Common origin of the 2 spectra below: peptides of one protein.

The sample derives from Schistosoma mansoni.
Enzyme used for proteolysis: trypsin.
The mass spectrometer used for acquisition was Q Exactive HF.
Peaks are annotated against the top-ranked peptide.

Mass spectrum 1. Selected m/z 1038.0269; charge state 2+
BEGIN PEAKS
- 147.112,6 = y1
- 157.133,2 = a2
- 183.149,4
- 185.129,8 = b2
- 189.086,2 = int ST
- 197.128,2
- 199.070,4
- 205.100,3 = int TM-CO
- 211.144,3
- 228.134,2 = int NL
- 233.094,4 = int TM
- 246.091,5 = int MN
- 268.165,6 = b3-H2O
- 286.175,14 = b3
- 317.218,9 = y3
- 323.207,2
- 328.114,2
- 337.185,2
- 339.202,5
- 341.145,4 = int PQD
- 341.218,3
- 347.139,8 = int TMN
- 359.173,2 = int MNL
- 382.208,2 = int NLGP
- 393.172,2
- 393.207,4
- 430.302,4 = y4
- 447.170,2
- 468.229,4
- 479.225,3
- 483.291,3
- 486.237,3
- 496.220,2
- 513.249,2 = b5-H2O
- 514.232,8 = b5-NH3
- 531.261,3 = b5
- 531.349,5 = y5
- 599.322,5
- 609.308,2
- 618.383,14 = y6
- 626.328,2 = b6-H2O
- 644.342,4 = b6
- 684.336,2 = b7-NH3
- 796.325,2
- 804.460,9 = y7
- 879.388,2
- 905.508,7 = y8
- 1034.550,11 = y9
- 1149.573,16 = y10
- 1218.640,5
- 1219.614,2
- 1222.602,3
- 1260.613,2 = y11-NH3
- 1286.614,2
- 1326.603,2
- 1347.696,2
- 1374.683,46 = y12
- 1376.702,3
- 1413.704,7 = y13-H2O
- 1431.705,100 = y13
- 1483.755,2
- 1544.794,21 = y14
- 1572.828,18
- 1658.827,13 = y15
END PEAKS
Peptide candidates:
  LATMNLGPQDETWSTLGLK (near certain)
Likely co-fragmented peptide: DTETPIQPTSTTQDIHQLLLC(cam)SEEQVK [z=3] - b4 447.170, y7 879.388, y10 1218.640, y12 1483.755

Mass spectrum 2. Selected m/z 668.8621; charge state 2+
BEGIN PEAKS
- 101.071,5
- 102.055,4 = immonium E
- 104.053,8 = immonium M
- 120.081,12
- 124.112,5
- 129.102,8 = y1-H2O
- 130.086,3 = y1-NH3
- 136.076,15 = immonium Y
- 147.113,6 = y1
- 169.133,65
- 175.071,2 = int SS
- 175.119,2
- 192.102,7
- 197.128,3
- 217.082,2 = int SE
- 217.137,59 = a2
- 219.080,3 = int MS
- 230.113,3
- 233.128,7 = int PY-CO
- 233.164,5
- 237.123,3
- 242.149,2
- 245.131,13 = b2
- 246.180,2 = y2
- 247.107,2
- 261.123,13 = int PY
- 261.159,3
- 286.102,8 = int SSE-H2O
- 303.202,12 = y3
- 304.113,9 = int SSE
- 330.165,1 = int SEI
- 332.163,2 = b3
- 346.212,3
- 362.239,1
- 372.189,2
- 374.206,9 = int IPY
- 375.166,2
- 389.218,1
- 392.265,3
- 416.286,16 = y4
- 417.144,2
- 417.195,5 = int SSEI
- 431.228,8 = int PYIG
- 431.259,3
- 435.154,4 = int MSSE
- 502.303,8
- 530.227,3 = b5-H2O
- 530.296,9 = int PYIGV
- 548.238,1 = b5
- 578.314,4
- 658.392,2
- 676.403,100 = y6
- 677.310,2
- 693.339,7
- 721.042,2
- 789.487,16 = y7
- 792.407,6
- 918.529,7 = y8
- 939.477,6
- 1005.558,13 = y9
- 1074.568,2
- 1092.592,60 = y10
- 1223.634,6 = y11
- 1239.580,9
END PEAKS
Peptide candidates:
  IMSSEIPYIGVK (near certain)
Likely co-fragmented peptide: YTQLFIGNEFVDSESKK [z=3] - y3 362.239, y5 578.314, y6 693.339, y7 792.407, y8 939.477, y11 1239.580

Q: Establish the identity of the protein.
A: TGc domain-containing protein (A0A5K4F232).

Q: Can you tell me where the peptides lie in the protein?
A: LATMNLGPQDETWSTLGLK (690-708), IMSSEIPYIGVK (876-887).

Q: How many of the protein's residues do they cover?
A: The peptides include 31 of the 917 residues of the protein (3%).